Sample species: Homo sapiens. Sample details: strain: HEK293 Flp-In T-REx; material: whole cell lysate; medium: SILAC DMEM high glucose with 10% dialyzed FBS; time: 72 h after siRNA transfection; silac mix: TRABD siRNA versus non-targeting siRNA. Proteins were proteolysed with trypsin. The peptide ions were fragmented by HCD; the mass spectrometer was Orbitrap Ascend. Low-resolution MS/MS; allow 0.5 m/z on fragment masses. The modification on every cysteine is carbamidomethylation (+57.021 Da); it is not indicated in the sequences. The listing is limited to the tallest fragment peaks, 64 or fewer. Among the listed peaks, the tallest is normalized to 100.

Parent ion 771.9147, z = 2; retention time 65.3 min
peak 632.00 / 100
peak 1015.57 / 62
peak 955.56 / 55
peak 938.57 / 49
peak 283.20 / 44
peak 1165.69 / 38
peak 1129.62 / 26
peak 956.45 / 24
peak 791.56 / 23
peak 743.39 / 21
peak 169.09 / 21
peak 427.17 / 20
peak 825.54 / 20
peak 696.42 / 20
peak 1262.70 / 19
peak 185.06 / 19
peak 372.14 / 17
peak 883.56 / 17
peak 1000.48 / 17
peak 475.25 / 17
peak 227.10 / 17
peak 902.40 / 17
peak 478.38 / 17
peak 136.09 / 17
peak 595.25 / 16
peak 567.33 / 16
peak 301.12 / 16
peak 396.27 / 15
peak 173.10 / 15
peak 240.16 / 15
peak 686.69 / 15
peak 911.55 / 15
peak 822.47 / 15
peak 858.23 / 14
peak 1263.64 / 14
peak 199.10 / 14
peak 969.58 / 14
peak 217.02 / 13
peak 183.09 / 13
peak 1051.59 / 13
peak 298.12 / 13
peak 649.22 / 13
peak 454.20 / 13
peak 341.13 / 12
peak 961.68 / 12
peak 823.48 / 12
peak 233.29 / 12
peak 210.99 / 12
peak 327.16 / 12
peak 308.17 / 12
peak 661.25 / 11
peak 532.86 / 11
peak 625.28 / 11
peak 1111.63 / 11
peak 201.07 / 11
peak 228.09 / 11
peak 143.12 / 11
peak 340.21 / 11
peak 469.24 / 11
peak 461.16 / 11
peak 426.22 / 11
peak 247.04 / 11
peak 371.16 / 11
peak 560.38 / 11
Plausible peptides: {"YTLNILEEIGGGQK[Label:13C(6)15N(2)]": 0.99}
PTMs: a heavy SILAC label on K14 | Formula: C62[13C]6H111N15[15N]2O23 | Theoretical neutral mass: 1541.8181 Da | Mass error: -2.1 ppm | Bonds covered: 9 of 13 | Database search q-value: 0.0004 | Protein match: Plastin-2 (LCP1, P13796)
Annotated peaks:
peak 632.00 / 100 unassigned
peak 1015.57 / 62 unassigned
peak 955.56 / 55 unassigned
peak 938.57 / 49 y9
peak 283.20 / 44 y2
peak 1165.69 / 38 y11
peak 1129.62 / 26 b10-NH3
peak 956.45 / 24 unassigned
peak 791.56 / 23 unassigned
peak 743.39 / 21 unassigned
peak 169.09 / 21 unassigned
peak 427.17 / 20 unassigned
peak 825.54 / 20 y8
peak 696.42 / 20 y7
peak 1262.70 / 19 unassigned
peak 185.06 / 19 unassigned
peak 372.14 / 17 unassigned
peak 883.56 / 17 unassigned
peak 1000.48 / 17 unassigned
peak 475.25 / 17 b4-NH3
peak 227.10 / 17 unassigned
peak 902.40 / 17 unassigned
peak 478.38 / 17 unassigned
peak 136.09 / 17 unassigned
peak 595.25 / 16 unassigned
peak 567.33 / 16 y6
peak 301.12 / 16 unassigned
peak 396.27 / 15 unassigned
peak 173.10 / 15 unassigned
peak 240.16 / 15 unassigned
peak 686.69 / 15 unassigned
peak 911.55 / 15 unassigned
peak 822.47 / 15 unassigned
peak 858.23 / 14 unassigned
peak 1263.64 / 14 unassigned
peak 199.10 / 14 unassigned
peak 969.58 / 14 unassigned
peak 217.02 / 13 unassigned
peak 183.09 / 13 unassigned
peak 1051.59 / 13 y10
peak 298.12 / 13 unassigned
peak 649.22 / 13 unassigned
peak 454.20 / 13 y5
peak 341.13 / 12 unassigned
peak 961.68 / 12 unassigned
peak 823.48 / 12 unassigned
peak 233.29 / 12 unassigned
peak 210.99 / 12 unassigned
peak 327.16 / 12 unassigned
peak 308.17 / 12 unassigned
peak 661.25 / 11 unassigned
peak 532.86 / 11 unassigned
peak 625.28 / 11 unassigned
peak 1111.63 / 11 unassigned
peak 201.07 / 11 unassigned
peak 228.09 / 11 unassigned
peak 143.12 / 11 unassigned
peak 340.21 / 11 y3
peak 469.24 / 11 unassigned
peak 461.16 / 11 unassigned
peak 426.22 / 11 unassigned
peak 247.04 / 11 unassigned
peak 371.16 / 11 unassigned
peak 560.38 / 11 unassigned